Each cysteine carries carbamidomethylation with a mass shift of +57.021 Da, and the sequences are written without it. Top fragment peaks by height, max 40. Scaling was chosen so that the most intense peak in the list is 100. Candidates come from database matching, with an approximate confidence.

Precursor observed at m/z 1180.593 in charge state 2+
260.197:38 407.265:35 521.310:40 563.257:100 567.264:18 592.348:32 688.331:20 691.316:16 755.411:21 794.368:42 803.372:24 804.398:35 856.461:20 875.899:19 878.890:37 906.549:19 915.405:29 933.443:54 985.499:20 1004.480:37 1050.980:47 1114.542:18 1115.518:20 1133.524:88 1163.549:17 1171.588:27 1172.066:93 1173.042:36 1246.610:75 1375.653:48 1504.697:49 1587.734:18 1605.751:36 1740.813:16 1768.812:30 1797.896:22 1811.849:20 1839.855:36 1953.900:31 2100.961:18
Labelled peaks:
b4: 563.257
precursor-NH3++: 1172.066
b9: 1133.524
b10: 1246.610
b7: 933.443
b12: 1504.697
b11: 1375.653
b17++: 1050.980
b13-H2O++: 794.368
y4: 521.310
y2: 260.197
b8: 1004.480
b15: 1839.855
b13: 1605.751
y3: 407.265
b6: 804.398
y5: 592.348
b16: 1953.900
b14: 1768.812
precursor-H2O++: 1171.588
b13++: 803.372
y15: 1797.896
y6: 755.411
y7: 856.461
b9-H2O: 1115.518
b11++: 688.331
a15: 1811.849
y8: 985.499
b14-H2O++: 875.899
b13-H2O: 1587.734
b17: 2100.961
y9: 1114.542
b9++: 567.264
b5: 691.316
a14: 1740.813
Best hit: RYQDQLEAEIEETYANFIK (strong, 90%)
Mods: none | Elemental formula: C105H158N26O36 | Explained intensity: 90% | Bonds covered: 14 of 18 | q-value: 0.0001 | Protein match: Atlastin-2 (ATL2, Q8NHH9) | Protein's organism: Homo sapiens | Measured neutral mass: 2359.171 Da | Residues whose order the peaks leave open: R1-D4, I18-K19

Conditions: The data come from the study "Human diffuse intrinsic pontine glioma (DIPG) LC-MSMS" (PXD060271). The sample originates from Homo sapiens. Conditions of this sample: material: cells; extract: anti-Flag immunoprecipitation. The digestion used trypsin. Instrument used: Q Exactive HF. Fragmentation used: HCD.